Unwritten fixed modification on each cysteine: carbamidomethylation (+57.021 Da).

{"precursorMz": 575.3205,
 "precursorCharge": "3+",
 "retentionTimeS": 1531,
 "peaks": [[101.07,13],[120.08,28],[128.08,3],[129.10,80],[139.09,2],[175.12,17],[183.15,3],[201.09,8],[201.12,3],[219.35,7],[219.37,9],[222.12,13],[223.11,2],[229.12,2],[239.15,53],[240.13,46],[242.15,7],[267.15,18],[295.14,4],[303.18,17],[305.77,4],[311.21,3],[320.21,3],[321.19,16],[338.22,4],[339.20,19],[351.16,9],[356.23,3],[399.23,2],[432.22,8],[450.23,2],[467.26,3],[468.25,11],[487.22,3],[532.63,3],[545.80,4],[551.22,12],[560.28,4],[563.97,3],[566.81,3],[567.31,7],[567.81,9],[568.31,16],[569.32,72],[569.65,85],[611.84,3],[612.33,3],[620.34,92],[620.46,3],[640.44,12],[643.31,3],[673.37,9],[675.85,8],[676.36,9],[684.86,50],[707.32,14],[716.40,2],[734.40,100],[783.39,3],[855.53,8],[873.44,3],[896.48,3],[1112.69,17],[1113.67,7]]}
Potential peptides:
1. QKVEPLRAELQEGAR (prob. 0.99)
Modified residues: none | Monoisotopic mass: 1722.9377 Da | Error: +1.2 ppm | Cleavages seen: 10 of 14 | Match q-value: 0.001 | Protein's organism: Homo sapiens | Observed mass: 1722.940 Da
Explained peaks:
734.40 → y13++
620.34 → y11++
569.65 → prec-NH3+++
569.32 → prec-H2O+++
239.15 → b2-H2O
684.86 → y12++
240.13 → b2-NH3
120.08 → b2-H2O++
339.20 → b3-NH3
175.12 → y1
303.18 → y3
101.07 → a1
468.25 → b4-NH3
673.37 → y6
676.36 → y12-NH3++
675.85 → y12-H2O++
432.22 → y4
201.09 → int. AE
242.15 → int. LQ
560.28 → y5
338.22 → b3-H2O
873.44 → y8
201.12 → int. VE-CO
611.84 → y11-NH3++
532.63 → y14+++
356.23 → b3
467.26 → b4-H2O
229.12 → int. VE

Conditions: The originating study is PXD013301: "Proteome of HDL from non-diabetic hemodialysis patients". The sample was taken from Homo sapiens. Sample details: material: HDL from plasma; clinical group: healthy control (potential kidney donor). Cleavage enzyme: trypsin. Note that the instrument was Q Exactive.